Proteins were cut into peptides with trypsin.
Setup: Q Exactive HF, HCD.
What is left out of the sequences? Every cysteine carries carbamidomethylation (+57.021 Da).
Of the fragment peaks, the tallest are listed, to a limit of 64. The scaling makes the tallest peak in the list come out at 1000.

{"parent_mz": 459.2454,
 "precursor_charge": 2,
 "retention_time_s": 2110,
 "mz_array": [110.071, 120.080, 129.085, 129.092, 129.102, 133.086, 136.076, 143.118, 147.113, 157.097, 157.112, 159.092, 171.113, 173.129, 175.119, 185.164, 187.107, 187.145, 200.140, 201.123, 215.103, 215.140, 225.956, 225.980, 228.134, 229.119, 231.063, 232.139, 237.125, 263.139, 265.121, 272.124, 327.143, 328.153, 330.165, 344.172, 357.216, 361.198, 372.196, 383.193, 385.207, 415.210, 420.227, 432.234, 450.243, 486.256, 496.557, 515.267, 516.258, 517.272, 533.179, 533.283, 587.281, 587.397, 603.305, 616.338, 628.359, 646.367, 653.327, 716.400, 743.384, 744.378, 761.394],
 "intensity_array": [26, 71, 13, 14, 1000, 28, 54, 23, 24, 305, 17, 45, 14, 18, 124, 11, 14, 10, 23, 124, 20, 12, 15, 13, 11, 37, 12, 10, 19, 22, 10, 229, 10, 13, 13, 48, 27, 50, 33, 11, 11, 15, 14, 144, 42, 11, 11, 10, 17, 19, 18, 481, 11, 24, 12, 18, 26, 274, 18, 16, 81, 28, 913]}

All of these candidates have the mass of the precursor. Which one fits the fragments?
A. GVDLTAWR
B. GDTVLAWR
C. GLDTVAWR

A fits best. Series b and y, matched ions: 10 for A, 5 for B and 6 for C.

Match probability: 0.99
Fragment ions:
y1 175.119
y2 361.198
y3 432.234
y4 533.283
y5 646.367
y6 761.394
b2 157.097
b3 272.124
b4 385.207
b5 486.256
y2-NH3 344.172
y3-NH3 415.210
y4-H2O 515.267
y4-NH3 516.258
y5-H2O 628.359
y6-H2O²⁺ 372.196
a2 129.102
a4 357.216
prec-H2O²⁺ 450.243
int(VD-CO) 187.107
int(LT-CO) 187.145
int(DL-CO) 201.123
int(VD) 215.103
int(LT) 215.140
int(DL) 229.119
int(DLT) 330.165
imm(W) 159.092